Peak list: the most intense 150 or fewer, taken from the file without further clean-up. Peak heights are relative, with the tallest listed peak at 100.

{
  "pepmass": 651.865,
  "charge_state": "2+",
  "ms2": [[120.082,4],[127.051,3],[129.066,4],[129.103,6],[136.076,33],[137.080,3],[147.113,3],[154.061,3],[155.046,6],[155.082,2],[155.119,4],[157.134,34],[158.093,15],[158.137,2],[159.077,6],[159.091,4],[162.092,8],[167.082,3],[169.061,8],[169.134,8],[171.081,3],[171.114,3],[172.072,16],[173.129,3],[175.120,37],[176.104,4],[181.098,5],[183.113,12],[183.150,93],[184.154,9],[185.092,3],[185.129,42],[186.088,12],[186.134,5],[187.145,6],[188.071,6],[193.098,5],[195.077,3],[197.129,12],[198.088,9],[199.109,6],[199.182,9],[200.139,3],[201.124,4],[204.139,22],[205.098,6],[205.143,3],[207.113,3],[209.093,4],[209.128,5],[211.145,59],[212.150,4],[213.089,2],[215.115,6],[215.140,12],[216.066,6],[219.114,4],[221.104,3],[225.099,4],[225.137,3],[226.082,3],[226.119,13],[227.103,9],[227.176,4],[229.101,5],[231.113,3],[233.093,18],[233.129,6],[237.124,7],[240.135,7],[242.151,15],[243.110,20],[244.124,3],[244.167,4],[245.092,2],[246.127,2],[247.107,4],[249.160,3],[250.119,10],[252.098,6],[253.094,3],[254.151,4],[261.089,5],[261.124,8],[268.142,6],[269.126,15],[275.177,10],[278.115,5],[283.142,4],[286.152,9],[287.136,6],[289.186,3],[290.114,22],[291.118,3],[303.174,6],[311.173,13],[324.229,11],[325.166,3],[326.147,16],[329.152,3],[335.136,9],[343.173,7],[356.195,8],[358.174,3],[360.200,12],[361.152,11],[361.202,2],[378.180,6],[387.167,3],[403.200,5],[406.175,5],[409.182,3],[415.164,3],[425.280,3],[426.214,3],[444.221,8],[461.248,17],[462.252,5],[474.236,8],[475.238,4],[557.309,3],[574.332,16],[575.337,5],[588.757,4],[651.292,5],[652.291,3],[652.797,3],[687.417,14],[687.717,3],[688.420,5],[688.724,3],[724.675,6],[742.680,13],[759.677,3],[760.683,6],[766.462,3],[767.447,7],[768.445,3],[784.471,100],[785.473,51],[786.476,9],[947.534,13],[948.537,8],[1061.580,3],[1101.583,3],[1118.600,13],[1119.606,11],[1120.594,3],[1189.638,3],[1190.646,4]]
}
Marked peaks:
y1: 175.120
y3: 360.200
y4: 461.248
y5: 574.332
y6: 687.417
y7: 784.471
y8: 947.534
y9: 1061.580
y10: 1118.600
y11: 1189.638
b2: 185.129
b3: 242.151
b4: 356.195
y1-NH3: 158.093
y2-NH3: 286.152
y3-NH3: 343.173
y4-NH3: 444.221
y5-NH3: 557.309
y7-H2O: 766.462
y7-NH3: 767.447
a2: 157.134
internal AGN: 243.110
internal TGQ-H2O: 269.126
internal TGQ: 287.136
internal PLL: 324.229
internal GNY: 335.136
internal AGNY: 406.175
internal PLLT: 425.280
immonium Y: 136.076
immonium Y isotope: 137.080
a2 isotope: 158.137
b2 isotope: 186.134
y3 isotope: 361.202
y4 isotope: 462.252
y5 isotope: 575.337
y6 isotope: 688.420
y7-NH3 isotope: 768.445
y7 isotope: 785.473
y7 2nd isotope: 786.476
y8 isotope: 948.537
y10 isotope: 1119.606
Leading candidate: LAGNYPLLTGQR
Confidence in the match: almost certain, 99%
Other possibilities: none
PTMs: none | Formula: C58H95N17O17 | Monoisotopic mass: 1301.7092 Da | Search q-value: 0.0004 | Residues the ladder does not order: G10-Q11

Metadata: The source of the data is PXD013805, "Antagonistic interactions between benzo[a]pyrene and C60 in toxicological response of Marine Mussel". The sample was obtained from Mytilus galloprovincialis. Marine mussels were exposed for 3 days to benzo[a]pyrene, fullerene (nC60) or mixtures of benzo[a]pyrene with 1 mg/L nC60, against a DMSO vehicle control, to study the interaction of the two contaminants. Label-free shotgun proteomics of digestive gland tissue (3 pooled mussels per replicate) was used alongside DNA damage biomarkers and chemical uptake measurements. The protease here was trypsin. MS/MS acquired on LTQ Orbitrap Velos.